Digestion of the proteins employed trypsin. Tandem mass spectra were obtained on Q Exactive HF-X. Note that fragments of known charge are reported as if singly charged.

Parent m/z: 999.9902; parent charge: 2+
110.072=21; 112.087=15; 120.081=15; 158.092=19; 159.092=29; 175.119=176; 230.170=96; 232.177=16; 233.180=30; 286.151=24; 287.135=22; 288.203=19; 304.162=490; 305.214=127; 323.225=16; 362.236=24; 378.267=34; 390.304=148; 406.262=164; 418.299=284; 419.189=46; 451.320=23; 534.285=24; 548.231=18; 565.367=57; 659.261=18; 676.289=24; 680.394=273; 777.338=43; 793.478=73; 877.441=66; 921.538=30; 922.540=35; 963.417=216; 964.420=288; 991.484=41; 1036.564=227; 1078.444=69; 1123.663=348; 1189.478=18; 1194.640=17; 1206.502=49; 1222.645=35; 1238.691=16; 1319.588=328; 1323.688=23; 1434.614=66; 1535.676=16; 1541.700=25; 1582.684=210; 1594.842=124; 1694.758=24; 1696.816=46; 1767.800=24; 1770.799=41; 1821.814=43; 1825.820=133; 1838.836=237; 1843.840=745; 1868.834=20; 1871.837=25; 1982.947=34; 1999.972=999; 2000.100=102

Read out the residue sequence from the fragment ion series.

The neutral mass of the precursor (m/z 999.9902, 2+) is 1997.966 Da.

y fragments, read from the C-terminus, starting with one water and one proton (19.018):
y1 175.119: +156.101 = R
y2 304.162: +129.043 = E
y3 419.189: +115.027 = D
y4 548.231: +129.042 = E
y5 676.289: +128.058 = Q
y6 777.338: +101.049 = T
y7 963.417: +186.079 = W
y8 1078.444: +115.027 = D
y9 1206.502: +128.058 = Q
y10 1319.588: +113.086 = L/I
y11 1434.614: +115.026 = D
MH+ minus the last y ion: 564.36 = a gap that could be F + L/I, after taking off the terminal +304.21

Start at 1.007 (a proton) and follow the b series from the N-terminus:
b1 418.299: +417.292 = L/I with the terminal +304.21
b2 565.367: +147.068 = F
b3 680.394: +115.027 = D
b4 793.478: +113.084 = L/I
b5 921.538: +128.060 = Q
b6 1036.564: +115.026 = D
b7 1222.645: +186.081 = W
b8 1323.688: +101.043 = T

The peptide [+304.2071]-IFDLQDWTQEDER is the match, with a theoretical mass of 1997.966 Da. The ladders do not distinguish L from I.

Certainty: 0.99
Ion assignments: 304.162 y2, 1319.588 y10, 418.299 b1, 680.394 b3, 1036.564 b6, 963.417 y7, 175.119 y1, 390.304 a1, 305.214 whole tag, 793.478 b4, 1078.444 y8, 1434.614 y11, 565.367 b2, 1206.502 y9, 419.189 y3, 777.338 y6, 991.484 p-NH3++, 1222.645 b7, 922.540 b5 isotope, 921.538 b5, 159.092 imm W, 676.289 y5, 286.151 y2-H2O, 1323.688 b8, 287.135 y2-NH3, 158.092 y1-NH3, 548.231 y4, 1189.478 y9-NH3, 659.261 y5-NH3, 112.087 imm R-NH3, 120.081 imm F